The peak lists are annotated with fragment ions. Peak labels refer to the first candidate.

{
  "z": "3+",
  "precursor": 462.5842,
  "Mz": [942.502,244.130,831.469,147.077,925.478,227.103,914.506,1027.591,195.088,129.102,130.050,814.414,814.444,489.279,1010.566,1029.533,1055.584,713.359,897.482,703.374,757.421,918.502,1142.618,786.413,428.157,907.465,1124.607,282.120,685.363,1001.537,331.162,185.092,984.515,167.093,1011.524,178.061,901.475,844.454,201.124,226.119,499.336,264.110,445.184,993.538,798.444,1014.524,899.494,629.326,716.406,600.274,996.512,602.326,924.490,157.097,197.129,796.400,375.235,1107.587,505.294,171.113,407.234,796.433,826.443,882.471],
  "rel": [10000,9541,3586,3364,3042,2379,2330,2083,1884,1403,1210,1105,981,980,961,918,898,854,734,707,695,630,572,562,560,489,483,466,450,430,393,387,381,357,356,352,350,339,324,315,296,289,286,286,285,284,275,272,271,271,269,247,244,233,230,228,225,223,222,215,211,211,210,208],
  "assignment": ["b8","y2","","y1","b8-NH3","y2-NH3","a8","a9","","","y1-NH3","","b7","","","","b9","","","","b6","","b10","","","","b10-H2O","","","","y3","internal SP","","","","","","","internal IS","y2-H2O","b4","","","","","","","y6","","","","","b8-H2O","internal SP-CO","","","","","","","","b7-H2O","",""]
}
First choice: KTIREEGQISPQ, firm, 99%
Formula: C58H100N18O21
Cleavages seen: 7 of 11
Protein: ATP synthase subunit alpha, mitochondrial (atp-1, Q9XXK1)
Location: 509-520
Protein's organism: Caenorhabditis elegans
Measured neutral mass: 1384.731 Da
Stretches of unproven order: K1-R4

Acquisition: Sample origin: Caenorhabditis elegans. Sample conditions: strain: syp-4::ha(ie29); gfp::cosa-1(meIs8); genotype: HA-tagged SYP-4, GFP-tagged COSA-1; material: meiotic nuclei from germline; time: young adult (48 hours after L1); medium: peptone-enriched nematode growth medium with E. coli OP50; treatment: bait: anti-HA antibody (SYP-4::HA); extract: anti-HA immunoprecipitation, in-gel digestion. Protease used: chymotrypsin.